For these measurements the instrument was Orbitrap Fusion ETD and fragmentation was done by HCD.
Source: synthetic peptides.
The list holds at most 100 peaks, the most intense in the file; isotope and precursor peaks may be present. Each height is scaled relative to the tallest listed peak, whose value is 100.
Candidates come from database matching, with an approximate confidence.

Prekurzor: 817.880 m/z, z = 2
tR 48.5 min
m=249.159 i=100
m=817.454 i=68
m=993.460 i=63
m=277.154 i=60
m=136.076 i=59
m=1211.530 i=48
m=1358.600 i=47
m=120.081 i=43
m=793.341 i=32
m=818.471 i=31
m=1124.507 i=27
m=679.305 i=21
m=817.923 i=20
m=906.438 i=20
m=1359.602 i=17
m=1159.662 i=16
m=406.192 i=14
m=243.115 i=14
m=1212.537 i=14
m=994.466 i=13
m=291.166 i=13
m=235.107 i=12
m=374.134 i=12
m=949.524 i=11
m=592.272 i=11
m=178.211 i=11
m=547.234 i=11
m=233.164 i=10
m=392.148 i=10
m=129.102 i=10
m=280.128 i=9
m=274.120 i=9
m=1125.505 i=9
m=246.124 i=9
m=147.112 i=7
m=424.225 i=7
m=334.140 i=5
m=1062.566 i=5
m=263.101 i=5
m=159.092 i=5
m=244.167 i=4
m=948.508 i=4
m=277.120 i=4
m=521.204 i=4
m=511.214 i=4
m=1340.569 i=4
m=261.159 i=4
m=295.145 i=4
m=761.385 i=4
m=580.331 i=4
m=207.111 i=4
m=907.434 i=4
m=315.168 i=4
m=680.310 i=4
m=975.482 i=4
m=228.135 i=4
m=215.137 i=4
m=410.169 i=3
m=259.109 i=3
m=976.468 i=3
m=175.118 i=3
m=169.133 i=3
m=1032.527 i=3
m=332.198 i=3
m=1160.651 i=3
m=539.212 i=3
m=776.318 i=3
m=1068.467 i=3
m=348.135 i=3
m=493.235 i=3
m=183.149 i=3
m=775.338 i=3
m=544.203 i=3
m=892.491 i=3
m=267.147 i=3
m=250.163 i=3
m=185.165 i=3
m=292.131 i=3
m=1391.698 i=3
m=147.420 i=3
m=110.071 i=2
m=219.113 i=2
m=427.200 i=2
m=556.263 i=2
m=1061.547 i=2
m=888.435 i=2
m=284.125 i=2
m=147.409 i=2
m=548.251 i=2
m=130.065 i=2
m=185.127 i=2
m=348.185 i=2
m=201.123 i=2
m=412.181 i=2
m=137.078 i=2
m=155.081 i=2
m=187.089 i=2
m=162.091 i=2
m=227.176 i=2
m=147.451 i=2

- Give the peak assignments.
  {"120.08": "Imm-F", "129.10": "y(1)-H2O", "136.08": "Imm-Y", "137.08": "Imm-Y M+1", "147.11": "y(1)", "159.09": "Imm-W", "201.12": "int(SL)", "207.11": "int(FS-CO)", "228.14": "int(LN)", "233.16": "int(LF-CO)", "235.11": "int(FS)", "246.12": "int(SW-CO)", "249.16": "a(2)", "250.16": "a(2) M+1", "261.16": "int(LF)", "274.12": "int(SW)", "277.15": "b(2)", "291.17": "y(3)", "315.17": "int(SLN)", "348.19": "int(LFS)", "406.19": "y(4)", "424.23": "b(3)", "493.24": "b(4)-H2O", "592.27": "y(5)", "679.31": "y(6)", "680.31": "y(6) M+1", "775.34": "y(7)-H2O", "776.32": "y(7)-NH3", "793.34": "y(7)", "888.44": "y(8)-H2O", "906.44": "y(8)", "907.43": "y(8) M+1", "993.46": "y(9)", "994.47": "y(9) M+1", "1124.51": "y(10)", "1125.51": "y(10) M+1", "1211.53": "y(11)", "1212.54": "y(11) M+1", "1340.57": "y(12)-H2O", "1358.60": "y(12)", "1359.60": "y(12) M+1"}

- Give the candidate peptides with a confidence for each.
  YLFSMSLNSWDGSK [near certain]